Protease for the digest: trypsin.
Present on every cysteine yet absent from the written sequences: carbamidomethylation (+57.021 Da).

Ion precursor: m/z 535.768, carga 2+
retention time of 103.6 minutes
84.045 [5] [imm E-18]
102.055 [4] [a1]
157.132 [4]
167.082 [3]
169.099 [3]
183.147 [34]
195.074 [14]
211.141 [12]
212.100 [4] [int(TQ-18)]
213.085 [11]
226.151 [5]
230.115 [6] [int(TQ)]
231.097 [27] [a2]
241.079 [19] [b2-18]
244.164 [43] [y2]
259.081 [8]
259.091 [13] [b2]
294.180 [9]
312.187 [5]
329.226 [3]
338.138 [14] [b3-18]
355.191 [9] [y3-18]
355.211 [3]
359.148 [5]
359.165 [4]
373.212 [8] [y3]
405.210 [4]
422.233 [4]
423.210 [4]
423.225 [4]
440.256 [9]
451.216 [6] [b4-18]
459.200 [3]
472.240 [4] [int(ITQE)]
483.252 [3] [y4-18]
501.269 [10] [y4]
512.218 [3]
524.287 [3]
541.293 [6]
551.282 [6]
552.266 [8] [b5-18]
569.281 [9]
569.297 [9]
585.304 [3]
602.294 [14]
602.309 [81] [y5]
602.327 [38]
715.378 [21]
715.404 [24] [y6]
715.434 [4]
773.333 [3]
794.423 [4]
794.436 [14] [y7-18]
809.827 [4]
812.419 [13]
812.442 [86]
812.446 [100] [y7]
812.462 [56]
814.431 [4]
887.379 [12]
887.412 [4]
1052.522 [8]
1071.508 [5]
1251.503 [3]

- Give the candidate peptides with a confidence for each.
  - EEPITQEPK | 0.99

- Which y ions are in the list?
  y2, y3, y4, y5, y6 and y7.